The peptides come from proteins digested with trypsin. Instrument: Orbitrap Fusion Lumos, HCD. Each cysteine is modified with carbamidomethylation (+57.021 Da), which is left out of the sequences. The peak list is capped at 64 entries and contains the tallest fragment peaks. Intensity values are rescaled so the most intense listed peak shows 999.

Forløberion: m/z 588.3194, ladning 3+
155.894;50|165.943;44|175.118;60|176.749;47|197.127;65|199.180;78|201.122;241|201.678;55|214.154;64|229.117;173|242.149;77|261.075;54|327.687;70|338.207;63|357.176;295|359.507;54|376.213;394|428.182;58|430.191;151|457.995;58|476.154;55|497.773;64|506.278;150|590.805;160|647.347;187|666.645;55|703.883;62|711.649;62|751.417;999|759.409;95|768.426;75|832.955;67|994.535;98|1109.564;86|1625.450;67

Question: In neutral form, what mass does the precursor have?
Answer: It is 1761.936 Da, since (m/z − 1.00728) × 3 gives that value.

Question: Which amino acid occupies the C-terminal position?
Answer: Arginine (R)

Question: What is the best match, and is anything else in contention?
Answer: VEQLLADSGVPHTIQR
Chance of being right: 0.99

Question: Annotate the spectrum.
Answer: [(175.118, "y(1)+"), (197.127, "internal-VP"), (201.122, "a(2)+"), (214.154, "internal-QL-CO"), (229.117, "b(2)+"), (242.149, "internal-QL"), (327.687, "y(5)++"), (357.176, "b(3)+"), (376.213, "y(6)++"), (497.773, "y(9)++"), (590.805, "y(11)++"), (647.347, "y(12)++"), (703.883, "y(13)++"), (751.417, "y(6)+"), (759.409, "y(14)-NH3++"), (994.535, "y(9)+")]

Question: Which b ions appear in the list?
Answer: b2 and b3.

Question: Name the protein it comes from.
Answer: NAD(P)-binding domain-containing protein (MSMEI_5350, I7GE98), residues 122 to 137; number of other genes with the same peptide: 1.